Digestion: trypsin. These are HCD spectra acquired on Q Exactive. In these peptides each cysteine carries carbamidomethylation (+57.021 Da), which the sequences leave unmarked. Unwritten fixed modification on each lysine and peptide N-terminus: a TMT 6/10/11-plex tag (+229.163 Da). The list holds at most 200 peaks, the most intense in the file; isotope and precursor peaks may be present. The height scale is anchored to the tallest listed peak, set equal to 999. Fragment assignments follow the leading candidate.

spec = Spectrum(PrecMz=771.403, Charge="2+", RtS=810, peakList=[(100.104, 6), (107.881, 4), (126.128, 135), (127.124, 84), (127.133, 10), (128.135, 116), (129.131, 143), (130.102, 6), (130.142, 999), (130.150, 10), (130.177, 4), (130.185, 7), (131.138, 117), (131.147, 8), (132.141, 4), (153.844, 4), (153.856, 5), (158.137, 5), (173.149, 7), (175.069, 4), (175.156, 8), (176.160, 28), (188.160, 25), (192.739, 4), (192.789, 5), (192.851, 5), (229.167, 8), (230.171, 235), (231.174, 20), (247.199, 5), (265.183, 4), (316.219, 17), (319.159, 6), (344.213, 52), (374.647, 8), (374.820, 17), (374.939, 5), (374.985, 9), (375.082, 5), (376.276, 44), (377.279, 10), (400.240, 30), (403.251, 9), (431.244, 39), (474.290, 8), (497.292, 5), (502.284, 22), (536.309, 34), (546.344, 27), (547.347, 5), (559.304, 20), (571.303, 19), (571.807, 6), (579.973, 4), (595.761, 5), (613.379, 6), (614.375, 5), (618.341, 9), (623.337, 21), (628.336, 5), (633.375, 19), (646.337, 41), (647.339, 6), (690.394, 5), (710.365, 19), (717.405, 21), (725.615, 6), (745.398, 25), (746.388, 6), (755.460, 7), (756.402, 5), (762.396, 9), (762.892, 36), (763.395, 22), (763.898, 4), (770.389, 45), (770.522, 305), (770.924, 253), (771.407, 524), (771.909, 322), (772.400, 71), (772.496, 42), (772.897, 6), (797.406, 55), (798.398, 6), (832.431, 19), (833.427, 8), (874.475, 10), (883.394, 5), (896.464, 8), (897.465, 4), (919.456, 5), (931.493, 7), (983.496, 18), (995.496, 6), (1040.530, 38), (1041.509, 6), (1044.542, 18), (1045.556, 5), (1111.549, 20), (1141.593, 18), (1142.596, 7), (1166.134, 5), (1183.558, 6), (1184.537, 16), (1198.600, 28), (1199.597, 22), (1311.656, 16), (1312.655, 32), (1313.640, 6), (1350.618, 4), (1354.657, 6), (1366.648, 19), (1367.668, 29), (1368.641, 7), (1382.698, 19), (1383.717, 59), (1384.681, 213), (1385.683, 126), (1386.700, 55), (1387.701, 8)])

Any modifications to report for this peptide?
No modification to report.

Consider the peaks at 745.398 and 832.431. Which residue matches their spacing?
The peaks are 87.033 apart, matching serine (S) with residue mass 87.032.

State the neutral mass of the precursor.
Multiplying (m/z − 1.00728) by 2 gives a neutral mass of 1540.791 Da.

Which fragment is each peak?
y1 = 376.276 | y2 = 536.309 | y3 = 623.337 | y4 = 710.365 | y5 = 797.406 | y6 = 896.464 | y7 = 983.496 | y8 = 1040.530 | y9 = 1111.549 | y10 = 1198.600 | b1 = 344.213 | b2 = 431.244 | b3 = 502.284 | b4 = 559.304 | b5 = 646.337 | b6 = 745.398 | b7 = 832.431 | b8 = 919.456 | b5-H2O = 628.336 | a1 = 316.219 | a2 = 403.251 | a3 = 474.290 | a5 = 618.341 | a6 = 717.405 | p-H2O++ = 762.396 | p-NH3++ = 762.892 | p++ = 771.407 | whole tag = 230.171 | tag reporter = 126.128 | tag reporter = 127.124 | tag reporter = 127.133 | tag reporter = 128.135 | tag reporter = 129.131 | tag reporter = 130.142 | tag reporter = 131.138 | tag reporter = 131.147 | tag reporter 13C = 132.141 | whole tag 13C = 231.174 | y1 13C = 377.279 | b5 13C = 647.339 | p-NH3++ 13C = 763.395 | p-NH3++ 13C2 = 763.898 | p++ 13C = 771.909 | y6 13C = 897.465 | y10 13C = 1199.597

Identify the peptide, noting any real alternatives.
NSAGSVSSSCK
Confidence in the match: 99%

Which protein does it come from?
Titin (TTN, Q8WZ42), residues 33855 to 33865.

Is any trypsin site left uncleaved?
It has none.

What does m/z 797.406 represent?
The ion observed at m/z 797.406 is y5. It represents the last 5 residues (SSSCK), charge 1+.

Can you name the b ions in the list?
b1, b2, b3, b4, b5, b6, b7 and b8.